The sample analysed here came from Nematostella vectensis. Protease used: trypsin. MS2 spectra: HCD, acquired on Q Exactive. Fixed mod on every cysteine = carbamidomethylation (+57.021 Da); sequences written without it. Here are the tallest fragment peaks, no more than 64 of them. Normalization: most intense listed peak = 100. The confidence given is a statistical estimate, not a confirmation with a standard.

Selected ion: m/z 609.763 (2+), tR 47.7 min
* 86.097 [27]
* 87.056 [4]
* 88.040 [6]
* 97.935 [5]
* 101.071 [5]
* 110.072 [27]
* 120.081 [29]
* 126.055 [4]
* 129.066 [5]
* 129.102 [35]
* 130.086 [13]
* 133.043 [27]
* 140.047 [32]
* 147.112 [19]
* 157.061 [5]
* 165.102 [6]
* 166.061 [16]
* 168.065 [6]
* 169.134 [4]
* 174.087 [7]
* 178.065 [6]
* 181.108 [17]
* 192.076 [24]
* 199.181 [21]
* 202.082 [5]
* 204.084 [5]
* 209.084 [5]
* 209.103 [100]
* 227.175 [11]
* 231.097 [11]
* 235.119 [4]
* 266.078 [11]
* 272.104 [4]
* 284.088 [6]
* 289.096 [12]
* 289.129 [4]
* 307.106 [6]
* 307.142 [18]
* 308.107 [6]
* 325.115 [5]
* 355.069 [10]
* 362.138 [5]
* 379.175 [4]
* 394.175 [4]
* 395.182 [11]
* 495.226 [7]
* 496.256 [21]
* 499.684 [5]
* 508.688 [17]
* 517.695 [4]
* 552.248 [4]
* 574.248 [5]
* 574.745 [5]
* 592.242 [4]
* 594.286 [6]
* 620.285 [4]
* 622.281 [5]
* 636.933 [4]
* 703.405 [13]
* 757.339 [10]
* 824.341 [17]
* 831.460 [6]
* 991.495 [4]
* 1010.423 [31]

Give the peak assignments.
imm D 88.040; imm H 110.072; y1-H2O 129.102; y1-NH3 130.086; imm C(cam) 133.043; y1 147.112; a2 181.108; b2 209.103; y2 307.142; b3 395.182; y9(2+) 574.248; y9(2+) isotope 574.745; y5 622.281; y7 824.341; y8 1010.423

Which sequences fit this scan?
{"AHWSDSEVCK": 0.99}

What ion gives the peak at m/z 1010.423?
mz=1010.423; ion=y8; description=the last 8 residues (WSDSEVCK), charge 1+